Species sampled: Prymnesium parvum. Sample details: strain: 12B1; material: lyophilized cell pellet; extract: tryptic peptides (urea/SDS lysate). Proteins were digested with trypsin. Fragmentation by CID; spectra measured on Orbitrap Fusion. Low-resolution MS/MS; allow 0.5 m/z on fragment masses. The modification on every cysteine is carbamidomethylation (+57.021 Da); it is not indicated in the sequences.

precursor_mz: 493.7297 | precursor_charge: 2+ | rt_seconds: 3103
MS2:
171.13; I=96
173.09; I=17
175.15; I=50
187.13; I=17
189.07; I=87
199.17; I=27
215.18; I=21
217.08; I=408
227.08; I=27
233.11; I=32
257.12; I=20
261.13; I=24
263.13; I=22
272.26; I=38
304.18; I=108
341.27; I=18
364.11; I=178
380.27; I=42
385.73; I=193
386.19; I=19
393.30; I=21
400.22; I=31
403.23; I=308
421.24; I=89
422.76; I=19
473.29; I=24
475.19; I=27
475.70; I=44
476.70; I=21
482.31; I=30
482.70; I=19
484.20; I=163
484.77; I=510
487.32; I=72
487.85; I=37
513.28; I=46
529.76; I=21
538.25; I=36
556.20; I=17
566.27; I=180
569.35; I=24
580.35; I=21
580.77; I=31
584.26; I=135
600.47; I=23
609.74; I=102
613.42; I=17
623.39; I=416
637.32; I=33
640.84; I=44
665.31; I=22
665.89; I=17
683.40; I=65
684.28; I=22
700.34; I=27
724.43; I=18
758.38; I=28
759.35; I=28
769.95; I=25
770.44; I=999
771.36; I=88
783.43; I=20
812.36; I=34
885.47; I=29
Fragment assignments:
* 175.15 = y1 +R
* 304.18 = y2 +E
* 403.23 = y3 +V
* 566.27 = y4 +Y
* 623.39 = y5 +G
* 770.44 = y6 +F
* 385.73 = y6 2+
* 885.47 = y7 +D
* 217.08 = b2 +TD
* 364.11 = b3 +F
* 421.24 = b4 +G
* 584.26 = b5 +Y
* 683.40 = b6 +V
* 812.36 = b7 +E
* 199.17 = b2-H2O
* 665.31 = b6-H2O
* 189.07 = a2
* 484.77 = parent-H2O 2+
* 684.28 = b6 isotope
* 771.36 = y6 isotope
Peptide call: TDFGYVER
Assignment confidence: near certain, 99%
Other possibilities: none in contention
Modifications: none | Monoisotopic mass: 985.4505 Da | Mass error: -5.7 ppm | Share of listed intensity explained: 73% | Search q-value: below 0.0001 | Order not fixed by the main ion series: none